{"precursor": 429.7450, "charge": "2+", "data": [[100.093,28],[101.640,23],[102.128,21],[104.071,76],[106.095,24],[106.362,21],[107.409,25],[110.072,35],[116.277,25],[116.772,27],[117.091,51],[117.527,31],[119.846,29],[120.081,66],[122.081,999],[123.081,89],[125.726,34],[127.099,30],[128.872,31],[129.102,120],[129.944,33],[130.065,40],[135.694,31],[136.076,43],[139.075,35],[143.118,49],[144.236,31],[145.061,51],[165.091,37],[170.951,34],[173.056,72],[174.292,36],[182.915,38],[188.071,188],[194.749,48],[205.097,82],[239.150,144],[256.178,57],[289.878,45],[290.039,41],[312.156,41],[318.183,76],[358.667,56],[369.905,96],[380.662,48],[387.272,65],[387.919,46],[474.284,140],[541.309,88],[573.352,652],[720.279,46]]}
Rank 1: DGIVRLW
How sure: very high
Molecular formula: C40H63N11O10
Precursor mass error: -0.6 ppm
Backbone bonds with an ion: 5 of 6
Annotated peaks: y1 205.097, y2 318.183, y3 474.284, y4 573.352, b2 173.056, b5 541.309, a2 145.061

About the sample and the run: The material is from Caenorhabditis elegans. Experimental condition: strain: syp-4::ha(ie29); gfp::cosa-1(meIs8); genotype: HA-tagged SYP-4, GFP-tagged COSA-1; material: meiotic nuclei from germline; time: young adult (48 hours after L1); medium: peptone-enriched nematode growth medium with E. coli OP50; treatment: bait: anti-HA antibody (SYP-4::HA); extract: anti-HA immunoprecipitation, in-gel digestion. Proteins were digested with chymotrypsin.